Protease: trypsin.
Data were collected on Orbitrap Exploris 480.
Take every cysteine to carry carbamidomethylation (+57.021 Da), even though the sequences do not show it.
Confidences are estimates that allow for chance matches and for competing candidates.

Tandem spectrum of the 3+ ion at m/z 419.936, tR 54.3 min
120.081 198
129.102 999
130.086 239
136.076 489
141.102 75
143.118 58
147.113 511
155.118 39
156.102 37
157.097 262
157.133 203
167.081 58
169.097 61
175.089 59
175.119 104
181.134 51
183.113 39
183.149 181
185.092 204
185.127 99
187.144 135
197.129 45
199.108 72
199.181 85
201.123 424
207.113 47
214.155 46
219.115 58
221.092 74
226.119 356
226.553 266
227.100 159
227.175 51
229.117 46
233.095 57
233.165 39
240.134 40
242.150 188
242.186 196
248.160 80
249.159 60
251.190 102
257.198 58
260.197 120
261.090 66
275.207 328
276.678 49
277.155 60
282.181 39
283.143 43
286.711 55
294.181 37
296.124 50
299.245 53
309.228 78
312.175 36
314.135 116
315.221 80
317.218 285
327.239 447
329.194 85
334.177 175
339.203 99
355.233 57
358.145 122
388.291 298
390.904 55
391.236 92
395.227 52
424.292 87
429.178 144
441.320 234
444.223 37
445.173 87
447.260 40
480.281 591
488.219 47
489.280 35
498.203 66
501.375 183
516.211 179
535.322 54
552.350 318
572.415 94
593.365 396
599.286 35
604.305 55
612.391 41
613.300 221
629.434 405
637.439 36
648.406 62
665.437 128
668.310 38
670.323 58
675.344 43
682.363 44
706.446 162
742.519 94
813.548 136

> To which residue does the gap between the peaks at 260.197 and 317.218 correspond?
The match is glycine (G): gap 57.021, residue mass 57.021.

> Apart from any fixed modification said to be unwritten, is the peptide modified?
Modifications to report: none.

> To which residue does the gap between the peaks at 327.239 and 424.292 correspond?
A gap of 97.053 fits proline (P), residue mass 97.053.

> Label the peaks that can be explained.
[(147.113, "y1"), (260.197, "y2"), (317.218, "y3"), (480.281, "y4"), (593.365, "y5"), (706.446, "y6"), (327.239, "b3"), (424.292, "b4"), (552.350, "b5"), (276.678, "b5++"), (665.437, "b6"), (129.102, "y1-H2O"), (130.086, "y1-NH3"), (242.186, "y2-H2O"), (309.228, "b3-H2O"), (155.118, "b3-H2O++"), (535.322, "b5-NH3"), (648.406, "b6-NH3"), (299.245, "a3"), (637.439, "a6"), (334.177, "IYG internal"), (339.203, "PQI internal"), (355.233, "QII internal"), (447.260, "IIYG internal"), (136.076, "Imm-Y")]

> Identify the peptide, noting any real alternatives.
KVVPQIIYGLK 0.99

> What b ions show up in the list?
b3, b4, b5 and b6.

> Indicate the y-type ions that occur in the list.
y1, y2, y3, y4, y5 and y6.

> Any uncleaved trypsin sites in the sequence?
missed=1; after K1.

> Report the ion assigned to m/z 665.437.
The peak at m/z 665.437 is assigned to b6, which represents the first 6 residues (KVVPQI), charge 1+.